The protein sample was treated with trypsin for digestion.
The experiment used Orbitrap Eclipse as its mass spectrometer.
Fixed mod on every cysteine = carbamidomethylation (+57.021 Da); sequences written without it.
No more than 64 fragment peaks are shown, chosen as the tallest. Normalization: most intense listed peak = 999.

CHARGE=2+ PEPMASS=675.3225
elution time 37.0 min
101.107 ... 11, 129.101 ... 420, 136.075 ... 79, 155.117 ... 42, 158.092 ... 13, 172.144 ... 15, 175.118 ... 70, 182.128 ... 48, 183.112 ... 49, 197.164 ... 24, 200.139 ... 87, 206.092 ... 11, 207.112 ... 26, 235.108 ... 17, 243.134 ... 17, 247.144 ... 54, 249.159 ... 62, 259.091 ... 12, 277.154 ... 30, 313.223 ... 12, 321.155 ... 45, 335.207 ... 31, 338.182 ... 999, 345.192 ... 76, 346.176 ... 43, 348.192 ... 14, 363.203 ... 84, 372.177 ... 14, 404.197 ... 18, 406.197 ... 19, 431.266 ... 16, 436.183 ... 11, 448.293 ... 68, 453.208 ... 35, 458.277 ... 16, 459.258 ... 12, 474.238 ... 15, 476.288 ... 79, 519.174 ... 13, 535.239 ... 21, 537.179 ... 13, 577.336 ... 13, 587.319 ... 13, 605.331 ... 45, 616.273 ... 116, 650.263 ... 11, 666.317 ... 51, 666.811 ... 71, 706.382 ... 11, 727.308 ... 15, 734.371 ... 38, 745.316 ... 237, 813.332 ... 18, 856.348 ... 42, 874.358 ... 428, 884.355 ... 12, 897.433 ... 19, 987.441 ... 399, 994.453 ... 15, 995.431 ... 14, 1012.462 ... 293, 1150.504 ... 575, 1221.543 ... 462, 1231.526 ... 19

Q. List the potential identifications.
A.
  KAYLEEYDYR | 99%

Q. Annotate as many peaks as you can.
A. a1 101.107 | Imm-Y 136.075 | y1-NH3 158.092 | a2 172.144 | y1 175.118 | b2-H2O 182.128 | b2-NH3 183.112 | b2 200.139 | internal AY-CO 207.112 | internal AY 235.108 | internal LE 243.134 | internal YL-CO 249.159 | internal EE 259.091 | internal YL 277.154 | y2-NH3 321.155 | a3 335.207 | y2 338.182 | b3-H2O 345.192 | b3-NH3 346.176 | internal AYL 348.192 | b3 363.203 | internal LEE 372.177 | internal YLE 406.197 | y3-NH3 436.183 | a4 448.293 | y3 453.208 | b4-H2O 458.277 | b4-NH3 459.258 | b4 476.288 | internal YLEE 535.239 | internal EEYD 537.179 | a5 577.336 | b5-H2O 587.319 | b5 605.331 | y4 616.273 | prec-H2O^2+ 666.317 | prec-NH3^2+ 666.811 | a6 706.382 | y5-H2O 727.308 | b6 734.371 | y5 745.316 | y6-H2O 856.348 | y6 874.358 | b7 897.433 | y7 987.441 | b8-H2O 994.453 | b8-NH3 995.431 | b8 1012.462 | y8 1150.504 | y9 1221.543

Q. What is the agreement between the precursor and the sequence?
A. The calculated m/z is 675.3222, so the error is +0.4 ppm.

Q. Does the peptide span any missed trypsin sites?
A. Cleavage was missed after K1, for a total of 1.